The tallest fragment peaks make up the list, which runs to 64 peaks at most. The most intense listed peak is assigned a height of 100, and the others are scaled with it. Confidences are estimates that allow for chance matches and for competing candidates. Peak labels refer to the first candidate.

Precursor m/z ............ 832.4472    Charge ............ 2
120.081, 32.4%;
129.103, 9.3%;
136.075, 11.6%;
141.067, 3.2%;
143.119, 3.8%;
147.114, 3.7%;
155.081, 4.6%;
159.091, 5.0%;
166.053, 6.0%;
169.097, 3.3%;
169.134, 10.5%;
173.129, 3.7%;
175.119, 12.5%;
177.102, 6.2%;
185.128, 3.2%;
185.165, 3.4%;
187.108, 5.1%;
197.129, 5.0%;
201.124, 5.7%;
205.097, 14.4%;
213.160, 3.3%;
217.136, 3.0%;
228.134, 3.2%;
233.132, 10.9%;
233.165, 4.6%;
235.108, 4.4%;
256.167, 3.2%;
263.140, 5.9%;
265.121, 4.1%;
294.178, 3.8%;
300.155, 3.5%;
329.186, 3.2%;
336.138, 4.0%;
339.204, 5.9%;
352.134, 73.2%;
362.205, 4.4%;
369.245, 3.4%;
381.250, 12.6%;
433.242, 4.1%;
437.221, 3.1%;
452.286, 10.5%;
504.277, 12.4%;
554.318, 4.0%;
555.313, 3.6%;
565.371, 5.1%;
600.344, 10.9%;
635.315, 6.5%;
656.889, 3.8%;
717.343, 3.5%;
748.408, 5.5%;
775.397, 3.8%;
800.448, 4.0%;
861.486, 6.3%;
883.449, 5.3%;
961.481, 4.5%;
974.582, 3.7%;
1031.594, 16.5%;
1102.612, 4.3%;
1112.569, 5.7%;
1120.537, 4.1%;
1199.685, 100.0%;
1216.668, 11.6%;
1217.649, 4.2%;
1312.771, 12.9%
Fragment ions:
- immonium F, 120.081
- y1-H2O, 129.103
- y1, 147.114
- internal PA, 169.097
- a2, 177.102
- b2, 205.097
- internal LPAG, 339.204
- b3, 352.134
- y3, 362.205
- y4, 433.242
- internal PAGLL, 452.286
- y5, 504.277
- internal PAGLLL, 565.371
- y12++, 600.344
- y6, 635.315
- y13++, 656.889
- y7, 748.408
- p-CH4SO++, 800.448
- y8, 861.486
- y9, 974.582
- y10, 1031.594
- y11, 1102.612
- y12, 1199.685
- y13, 1312.771
ID: GFM[Oxidation]LPAGLLLMAASQK
How sure: confident, 99%
Alternatives: -
Modified residues: oxidation on M3
Elemental formula: C75H126N18O20S2
Precursor mass error: -2.3 ppm
Explained intensity: 63%
Cleavages seen: 13 of 15
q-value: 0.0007
Measured neutral mass: 1662.880 Da
Stretches of unproven order: G1-F2, S14-Q15

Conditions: The analysed material came from Methylocystis hydrogenophila. Sample conditions: strain: SC2; material: cells. Digestion: trypsin. Recorded on Q Exactive.